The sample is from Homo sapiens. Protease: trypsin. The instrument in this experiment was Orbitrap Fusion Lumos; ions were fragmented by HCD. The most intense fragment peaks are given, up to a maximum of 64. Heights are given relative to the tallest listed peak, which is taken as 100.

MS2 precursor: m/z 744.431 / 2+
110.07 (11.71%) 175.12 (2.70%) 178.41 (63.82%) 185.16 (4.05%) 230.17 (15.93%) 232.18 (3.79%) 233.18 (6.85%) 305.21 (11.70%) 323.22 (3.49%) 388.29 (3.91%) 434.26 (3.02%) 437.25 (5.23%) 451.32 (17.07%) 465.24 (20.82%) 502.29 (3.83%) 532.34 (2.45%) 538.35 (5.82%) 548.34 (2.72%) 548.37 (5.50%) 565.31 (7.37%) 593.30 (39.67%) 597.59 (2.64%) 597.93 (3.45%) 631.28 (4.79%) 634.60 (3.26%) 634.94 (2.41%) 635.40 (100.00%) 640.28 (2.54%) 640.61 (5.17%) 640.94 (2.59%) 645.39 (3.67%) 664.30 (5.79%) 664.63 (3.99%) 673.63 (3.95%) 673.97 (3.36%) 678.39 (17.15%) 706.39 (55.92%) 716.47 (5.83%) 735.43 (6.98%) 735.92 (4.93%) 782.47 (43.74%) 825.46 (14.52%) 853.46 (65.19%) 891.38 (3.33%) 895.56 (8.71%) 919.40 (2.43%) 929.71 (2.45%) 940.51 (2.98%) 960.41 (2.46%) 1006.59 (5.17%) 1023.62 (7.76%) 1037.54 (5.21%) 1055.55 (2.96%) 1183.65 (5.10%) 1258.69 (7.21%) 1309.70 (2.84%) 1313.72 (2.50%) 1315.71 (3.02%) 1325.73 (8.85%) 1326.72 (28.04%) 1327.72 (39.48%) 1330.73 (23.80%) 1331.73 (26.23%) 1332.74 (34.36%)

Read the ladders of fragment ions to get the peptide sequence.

Neutral precursor mass: 1486.847 Da, from m/z 744.431 at charge 2+.

Beginning at water plus a proton (19.018), read the y ions from the C-terminus:
y1 451.32: +432.30 = K(+304.21)
y2 538.35: +87.03 = S
y3 635.40: +97.05 = P
y4 782.47: +147.07 = F
y5 895.56: +113.09 = L/I
y6 1023.62: +128.06 = Q
From the last y ion to the intact peptide (MH+): 464.23 = C(+57.02) with the terminal +304.21

b series, N-terminal residue first, counted from a proton (1.007):
b1 465.24: +464.23 = C(+57.02) with the terminal +304.21
b2 593.30: +128.06 = Q
b3 706.39: +113.09 = L/I
b4 853.46: +147.07 = F
b6 1037.54: +184.08 = maybe P + S; order not shown
Last b ion to MH+ minus water: 432.30 = K(+304.21)

The assignment is [TMTpro]-C[Carbamidomethyl]QIFPSK[TMTpro], and calculation gives its mass as 1486.846 Da. Telling L from I takes more than these masses.

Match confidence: 99%
Peak identities:
  451.32 y1
  538.35 y2
  635.40 y3
  782.47 y4
  895.56 y5
  1023.62 y6
  465.24 b1
  593.30 b2
  706.39 b3
  853.46 b4
  1037.54 b6
  1006.59 y6-NH3
  437.25 a1
  565.31 a2
  678.39 a3
  825.46 a4
  735.92 prec-NH3²⁺
  305.21 cleaved tag